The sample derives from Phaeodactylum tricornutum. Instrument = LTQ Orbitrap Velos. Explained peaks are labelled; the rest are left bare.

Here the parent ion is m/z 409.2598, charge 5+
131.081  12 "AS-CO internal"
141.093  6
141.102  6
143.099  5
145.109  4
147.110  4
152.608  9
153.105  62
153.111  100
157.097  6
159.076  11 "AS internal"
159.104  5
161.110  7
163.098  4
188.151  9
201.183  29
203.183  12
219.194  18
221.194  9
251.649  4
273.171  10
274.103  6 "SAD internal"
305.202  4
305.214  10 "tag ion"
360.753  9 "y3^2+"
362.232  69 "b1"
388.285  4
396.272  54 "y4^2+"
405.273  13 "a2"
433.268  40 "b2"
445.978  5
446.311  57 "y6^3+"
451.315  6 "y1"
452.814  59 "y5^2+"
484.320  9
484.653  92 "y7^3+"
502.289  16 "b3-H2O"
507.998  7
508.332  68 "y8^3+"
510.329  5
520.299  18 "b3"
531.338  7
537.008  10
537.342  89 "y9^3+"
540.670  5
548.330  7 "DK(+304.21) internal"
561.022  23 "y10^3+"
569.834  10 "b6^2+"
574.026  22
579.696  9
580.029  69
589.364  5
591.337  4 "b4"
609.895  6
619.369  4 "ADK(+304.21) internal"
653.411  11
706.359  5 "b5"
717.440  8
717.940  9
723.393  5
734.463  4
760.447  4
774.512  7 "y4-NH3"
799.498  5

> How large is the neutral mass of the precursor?
Subtract 1.00728 from the m/z and multiply the result by 5: 2041.263 Da.

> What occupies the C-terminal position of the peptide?
Lysine, symbol K.

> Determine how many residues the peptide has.
11 residues in total.

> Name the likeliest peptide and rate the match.
(+304.21)-GASADK(+304.21)IALRK(+304.21) - 0.99

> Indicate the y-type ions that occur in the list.
y1, y3, y4, y5, y6, y7, y8, y9 and y10.

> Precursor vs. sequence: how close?
Computed m/z 409.2628, giving -7.3 ppm error.

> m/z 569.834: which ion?
It is b6^2+ at m/z 569.834: the first 6 residues (GASADK), charge 2+.

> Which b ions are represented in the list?
b1, b2, b3, b4, b5 and b6.